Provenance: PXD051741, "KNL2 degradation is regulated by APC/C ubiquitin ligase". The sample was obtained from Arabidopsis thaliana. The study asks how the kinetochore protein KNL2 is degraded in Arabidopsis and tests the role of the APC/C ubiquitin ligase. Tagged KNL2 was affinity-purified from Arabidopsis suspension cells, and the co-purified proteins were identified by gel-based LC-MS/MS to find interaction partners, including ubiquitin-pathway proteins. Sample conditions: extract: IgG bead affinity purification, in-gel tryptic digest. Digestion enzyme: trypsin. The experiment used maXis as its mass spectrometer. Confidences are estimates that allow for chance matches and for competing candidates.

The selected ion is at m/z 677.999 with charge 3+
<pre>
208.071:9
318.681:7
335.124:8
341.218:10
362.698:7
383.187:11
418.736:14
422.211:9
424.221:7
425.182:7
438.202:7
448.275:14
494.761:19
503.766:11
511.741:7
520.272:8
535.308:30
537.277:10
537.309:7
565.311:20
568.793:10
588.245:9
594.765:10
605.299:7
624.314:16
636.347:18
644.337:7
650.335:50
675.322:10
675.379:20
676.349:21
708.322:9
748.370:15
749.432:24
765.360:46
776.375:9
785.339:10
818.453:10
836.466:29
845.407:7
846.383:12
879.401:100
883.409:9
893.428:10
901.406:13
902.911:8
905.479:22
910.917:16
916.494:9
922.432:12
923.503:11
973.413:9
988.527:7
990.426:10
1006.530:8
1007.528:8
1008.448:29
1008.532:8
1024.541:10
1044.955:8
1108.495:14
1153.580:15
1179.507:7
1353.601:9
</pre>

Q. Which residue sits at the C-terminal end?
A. The residue is lysine (K).

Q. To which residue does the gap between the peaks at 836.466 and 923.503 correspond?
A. The step is 87.037; serine (S) has residue mass 87.032 and matches it.

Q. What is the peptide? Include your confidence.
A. {"LVQSHLASSTENDDSTTVK": "98%"}

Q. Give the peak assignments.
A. 879.401 -> y(8), 650.335 -> y(6), 765.360 -> y(7), 535.308 -> y(5), 1008.448 -> y(9), 836.466 -> b(8), 749.432 -> b(7), 905.479 -> b(9)-H2O, 565.311 -> b(5), 1153.580 -> b(11), 418.736 -> b(8)^2, 448.275 -> y(4), 901.406 -> y(17)-H2O^2, 846.383 -> y(16)^2, 383.187 -> y(7)^2, 503.766 -> b(10)-H2O^2, 923.503 -> b(9), 990.426 -> y(9)-H2O, 341.218 -> b(3), 1024.541 -> b(10), 568.793 -> b(11)-NH3^2, 818.453 -> b(8)-H2O, 1008.532 -> b(10)-NH3 iso1, 1007.528 -> b(10)-NH3, 1006.530 -> b(10)-H2O, 1179.507 -> y(11)-NH3

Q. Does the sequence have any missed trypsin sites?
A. It has none.

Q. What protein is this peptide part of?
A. Rab escort protein 1 (C24_LOCUS11813, A0A5S9X9P6), residues 196 to 214; it is shared, with other genes numbering 2.

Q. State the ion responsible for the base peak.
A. m/z: 879.401 | Ion: y(8) | Description: the last 8 residues (NDDSTTVK), charge 1+

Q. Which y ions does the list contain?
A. y4, y5, y6, y7, y8, y9 and y16.